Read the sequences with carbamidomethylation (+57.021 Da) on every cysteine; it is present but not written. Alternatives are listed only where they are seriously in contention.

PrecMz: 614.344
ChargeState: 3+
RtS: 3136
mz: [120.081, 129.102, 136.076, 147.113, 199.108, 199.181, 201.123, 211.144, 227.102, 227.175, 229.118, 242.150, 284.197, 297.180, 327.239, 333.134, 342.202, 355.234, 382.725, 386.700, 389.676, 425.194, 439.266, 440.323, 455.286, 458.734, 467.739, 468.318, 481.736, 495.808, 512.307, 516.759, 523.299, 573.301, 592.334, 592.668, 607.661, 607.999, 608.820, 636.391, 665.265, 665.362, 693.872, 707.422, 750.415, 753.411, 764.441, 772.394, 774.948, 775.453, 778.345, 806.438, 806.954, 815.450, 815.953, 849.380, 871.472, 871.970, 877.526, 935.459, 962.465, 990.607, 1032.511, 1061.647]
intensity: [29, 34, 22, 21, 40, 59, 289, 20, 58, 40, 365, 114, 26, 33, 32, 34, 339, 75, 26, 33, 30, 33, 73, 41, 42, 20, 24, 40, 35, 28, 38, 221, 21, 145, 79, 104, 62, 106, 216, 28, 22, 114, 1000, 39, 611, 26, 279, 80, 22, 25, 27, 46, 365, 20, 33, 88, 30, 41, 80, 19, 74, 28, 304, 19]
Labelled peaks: y6 (772.39), y6++ (386.70), y7 +Y (935.46), y8 +P (1032.51), y8++ (516.76), y9++ +L (573.30), y10++ +A (608.82), y11++ +L (665.36), y12++ +G (693.87), y13++ +L (750.42), y14++ +L (806.95), b2 +DL (229.12), b3 +L (342.20), b4 +L (455.29), b5 +G (512.31), a2 (201.12), internal PE-CO (199.11), internal LL-CO (199.18), internal LP (211.14), internal PE (227.10), internal LL (227.18), internal GLA (242.15), internal LLG (284.20), internal LGLA (355.23), imm(Y) (136.08)
Hits:
1) DLLLGLALPYPEKENR	firm, 99%
Chemical formula: C84H137N21O25
Theoretical neutral mass: 1840.0094 Da
Intensity explained: 72%
Bond coverage: 9 of 15
Measured neutral mass: 1840.010 Da
Order not shown by the fragments: D1-L2, P11-R16

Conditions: The sample: run type: standard. Ions fragmented via HCD. The peptides are synthetic standards.